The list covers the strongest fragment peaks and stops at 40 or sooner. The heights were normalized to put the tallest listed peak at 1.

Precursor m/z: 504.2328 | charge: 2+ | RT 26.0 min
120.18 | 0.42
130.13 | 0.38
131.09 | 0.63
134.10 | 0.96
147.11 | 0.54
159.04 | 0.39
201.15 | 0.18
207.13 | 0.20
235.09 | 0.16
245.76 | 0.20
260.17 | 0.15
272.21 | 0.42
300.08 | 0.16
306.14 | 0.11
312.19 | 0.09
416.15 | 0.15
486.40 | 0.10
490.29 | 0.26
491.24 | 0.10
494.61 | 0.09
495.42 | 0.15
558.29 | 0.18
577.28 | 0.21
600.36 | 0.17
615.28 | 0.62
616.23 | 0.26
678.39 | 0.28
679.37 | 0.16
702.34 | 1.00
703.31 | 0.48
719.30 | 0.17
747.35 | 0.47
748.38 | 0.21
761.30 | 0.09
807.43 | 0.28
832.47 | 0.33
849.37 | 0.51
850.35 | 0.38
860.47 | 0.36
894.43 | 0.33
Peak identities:
mz,ion
702.34,y6
131.09,a2
615.28,y5
849.37,y7
703.31,y6 13C
120.18,imm. F
159.04,b2
616.23,y5 13C
558.29,y4
495.42,parent-H2O++
416.15,y7-H2O++
306.14,b3
Ranked matches: {"SAFSGGYYR": "fair"}
Observed mass: 1006.451 Da

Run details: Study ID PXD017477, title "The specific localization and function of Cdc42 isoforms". Sample organism: Homo sapiens. Sample conditions: strain: HEK; material: cell lysate; extract: GFP-Trap immunoprecipitation, on-bead trypsin/LysC digest; time: 2 days after transfection. Protein digestion was performed with trypsin. Peptides were fragmented with HCD and the spectra were recorded on Orbitrap Fusion. The fragment scans are low resolution (about ±0.5 m/z).